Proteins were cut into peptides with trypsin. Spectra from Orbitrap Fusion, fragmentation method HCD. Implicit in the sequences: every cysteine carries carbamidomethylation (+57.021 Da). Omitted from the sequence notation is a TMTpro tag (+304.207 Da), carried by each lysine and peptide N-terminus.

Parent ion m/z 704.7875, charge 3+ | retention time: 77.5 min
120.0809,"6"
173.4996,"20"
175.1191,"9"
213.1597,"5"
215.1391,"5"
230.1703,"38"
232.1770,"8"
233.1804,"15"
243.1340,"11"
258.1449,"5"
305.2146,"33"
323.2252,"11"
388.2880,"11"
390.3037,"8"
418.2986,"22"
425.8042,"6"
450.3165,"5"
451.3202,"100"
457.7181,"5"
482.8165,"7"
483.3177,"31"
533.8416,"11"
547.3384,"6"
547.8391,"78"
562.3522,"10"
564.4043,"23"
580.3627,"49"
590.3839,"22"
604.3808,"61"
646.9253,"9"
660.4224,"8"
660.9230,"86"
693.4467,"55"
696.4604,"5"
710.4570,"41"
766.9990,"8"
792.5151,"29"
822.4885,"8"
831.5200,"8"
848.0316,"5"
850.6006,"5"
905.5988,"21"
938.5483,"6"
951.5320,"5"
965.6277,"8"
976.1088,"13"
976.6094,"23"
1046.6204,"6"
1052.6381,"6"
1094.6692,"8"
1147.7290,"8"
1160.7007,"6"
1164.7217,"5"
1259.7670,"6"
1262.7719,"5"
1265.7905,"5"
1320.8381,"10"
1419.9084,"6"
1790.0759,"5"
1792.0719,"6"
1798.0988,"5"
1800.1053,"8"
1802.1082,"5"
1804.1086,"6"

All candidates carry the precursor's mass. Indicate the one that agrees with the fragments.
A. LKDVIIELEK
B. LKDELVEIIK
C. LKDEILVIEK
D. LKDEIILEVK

C
Number of matched b and y ions: 16 for A, 15 for B, 21 for C and 17 for D.

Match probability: 99%
Peak annotations: 451.32 = y1, 580.36 = y2, 693.45 = y3, 792.52 = y4, 905.60 = y5, 1147.73 = y7, 848.03 = y9^2, 418.30 = b1, 850.60 = b2, 425.80 = b2^2, 965.63 = b3, 483.32 = b3^2, 1094.67 = b4, 547.84 = b4^2, 604.38 = b5^2, 1320.84 = b6, 660.92 = b6^2, 1419.91 = b7, 710.46 = b7^2, 767.00 = b8^2, 831.52 = b9^2, 562.35 = y2-H2O, 390.30 = a1, 213.16 = int. LV, 215.14 = int. EI-CO, 243.13 = int. EI, 305.21 = intact tag